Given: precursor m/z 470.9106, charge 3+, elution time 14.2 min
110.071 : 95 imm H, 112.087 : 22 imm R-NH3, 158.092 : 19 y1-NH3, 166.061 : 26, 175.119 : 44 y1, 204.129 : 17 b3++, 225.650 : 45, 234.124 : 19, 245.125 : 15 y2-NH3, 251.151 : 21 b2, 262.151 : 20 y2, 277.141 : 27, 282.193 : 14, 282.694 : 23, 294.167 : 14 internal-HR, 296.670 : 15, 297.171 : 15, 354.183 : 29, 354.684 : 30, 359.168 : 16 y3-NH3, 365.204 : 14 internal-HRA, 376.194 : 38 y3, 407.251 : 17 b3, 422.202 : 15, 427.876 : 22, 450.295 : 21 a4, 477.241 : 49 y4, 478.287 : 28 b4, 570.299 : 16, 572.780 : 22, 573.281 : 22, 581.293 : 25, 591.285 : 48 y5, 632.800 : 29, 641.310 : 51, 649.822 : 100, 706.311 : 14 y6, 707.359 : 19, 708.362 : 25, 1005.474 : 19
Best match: IHRAINDNTNSR (prob. 0.99)
Modified residues: none
Calculated mass: 1409.7124 Da
Mass error: -1.7 ppm
Matched intensity: 46%
Cleavages seen: 9 of 11
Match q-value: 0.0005

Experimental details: Species listed for the study: Acyrthosiphon pisum and Mus musculus. Sample details: material: tissue membrane protein fraction (pooled TMT mix of six tissues); tmt channels: kidney, heart, brain, liver, brown adipose tissue, white adipose tissue (2 replicates each), tissue mixture; extract: SDC-ACE enriched de-palmitoylated peptides; method: TMTpro labelling, high pH RP fractionation, Orbitrap Exploris 480, HCD; fraction: high pH fraction 03. Protease used: trypsin. Which fragmentation method? HCD.